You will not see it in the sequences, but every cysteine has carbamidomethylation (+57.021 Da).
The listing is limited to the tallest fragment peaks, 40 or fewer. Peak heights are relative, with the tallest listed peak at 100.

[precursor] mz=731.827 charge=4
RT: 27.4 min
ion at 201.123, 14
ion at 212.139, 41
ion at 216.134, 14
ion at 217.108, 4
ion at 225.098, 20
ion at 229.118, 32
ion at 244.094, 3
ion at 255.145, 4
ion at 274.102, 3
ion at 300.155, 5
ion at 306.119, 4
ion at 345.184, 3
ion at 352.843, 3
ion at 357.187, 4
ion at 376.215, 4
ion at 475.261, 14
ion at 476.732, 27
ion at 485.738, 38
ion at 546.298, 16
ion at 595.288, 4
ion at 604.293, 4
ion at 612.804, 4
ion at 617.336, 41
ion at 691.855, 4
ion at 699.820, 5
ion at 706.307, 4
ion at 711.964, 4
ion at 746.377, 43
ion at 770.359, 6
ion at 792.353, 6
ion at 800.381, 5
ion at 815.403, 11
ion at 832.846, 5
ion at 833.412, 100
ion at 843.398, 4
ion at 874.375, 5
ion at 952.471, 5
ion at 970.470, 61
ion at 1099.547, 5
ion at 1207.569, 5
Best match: IDASKNEEDEGHSN[Deamidated]SSPRHSEAATAQR 55%; else IDASKNEEDEGHSNSSPR[Deamidated]HSEAATAQR 20%; else IDASKN[Deamidated]EEDEGHSNSSPRHSEAATAQR 10%
Too few site-determining ions to place the modification firmly.
From protein: Heterogeneous nuclear ribonucleoprotein D0 (HNRNPD, Q14103)
Protein positions: 68-94
Ions assigned (best match):
833.41: y8
970.47: y9
746.38: y7
617.34: y6
485.74: y9²⁺
229.12: b2
476.73: y9-H2O²⁺
225.10: internal HS
546.30: y5
475.26: y4
216.13: internal SK
201.12: a2
815.40: y8-H2O
800.38: y15²⁺
300.16: b3
357.19: y3-NH3
244.09: internal NE
274.10: internal DAS

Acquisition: Biological source: Homo sapiens. Sample conditions: material: colon mucosa biopsy; clinical group: rheumatoid arthritis, gastrointestinal healthy; method: label-free LC-MS/MS, Q Exactive Plus, positive DDA. The digestion used trypsin. Fragmentation: HCD.